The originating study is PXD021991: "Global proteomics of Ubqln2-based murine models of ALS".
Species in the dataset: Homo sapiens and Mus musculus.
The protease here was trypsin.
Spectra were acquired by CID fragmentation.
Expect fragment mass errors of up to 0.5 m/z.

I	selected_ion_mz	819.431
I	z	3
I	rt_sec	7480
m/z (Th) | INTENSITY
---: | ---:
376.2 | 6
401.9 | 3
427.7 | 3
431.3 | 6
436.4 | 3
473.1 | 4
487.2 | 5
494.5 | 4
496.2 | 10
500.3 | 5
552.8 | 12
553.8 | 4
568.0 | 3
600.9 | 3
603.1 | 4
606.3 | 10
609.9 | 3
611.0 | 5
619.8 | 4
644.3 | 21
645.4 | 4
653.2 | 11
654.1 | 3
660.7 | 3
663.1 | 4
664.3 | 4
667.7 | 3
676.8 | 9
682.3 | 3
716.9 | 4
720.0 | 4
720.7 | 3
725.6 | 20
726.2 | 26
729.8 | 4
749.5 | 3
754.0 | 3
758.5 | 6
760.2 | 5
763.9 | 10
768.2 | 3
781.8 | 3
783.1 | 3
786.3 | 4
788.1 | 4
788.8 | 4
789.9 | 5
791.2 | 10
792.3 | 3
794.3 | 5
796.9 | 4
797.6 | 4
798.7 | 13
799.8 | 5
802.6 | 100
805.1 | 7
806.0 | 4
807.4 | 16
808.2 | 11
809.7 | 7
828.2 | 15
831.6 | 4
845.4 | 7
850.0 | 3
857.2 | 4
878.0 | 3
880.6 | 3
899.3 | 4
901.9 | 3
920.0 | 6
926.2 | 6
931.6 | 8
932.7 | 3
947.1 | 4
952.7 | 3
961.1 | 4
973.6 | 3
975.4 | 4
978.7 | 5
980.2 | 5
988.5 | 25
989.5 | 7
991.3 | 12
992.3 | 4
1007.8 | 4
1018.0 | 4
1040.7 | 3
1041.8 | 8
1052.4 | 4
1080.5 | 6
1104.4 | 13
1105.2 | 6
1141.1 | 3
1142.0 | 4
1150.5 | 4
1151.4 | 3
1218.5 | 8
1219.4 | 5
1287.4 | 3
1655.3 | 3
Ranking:
- [TMT6plex]-AAQYQSLLNSYGEPVDDK[TMT6plex] 99%
Calculated mass: 2455.2637 Da
Share of listed intensity explained: 50%
Peptide ends: one end was not made by the enzyme
Annotated peaks: 802.6 y5; 726.2 b11-H2O^2 or b11-NH3^2; 988.5 y7; 644.3 b10-H2O^2; 828.2 b13^2; 1104.4 b8; 991.3 b7; 552.8 b8^2; 653.2 b10^2; 791.2 b5; 496.2 b7^2; 763.9 b12^2; 606.3 y3; 676.8 y10^2; 1218.5 b9; 931.6 y6; 989.5 y7 isotope; 376.2 y1; 1105.2 b8 isotope; 1219.4 b9 isotope; 789.9 y12^2; 500.3 b3; 619.8 y9^2; 992.3 b7 isotope; 932.7 y6 isotope; 792.3 b5 isotope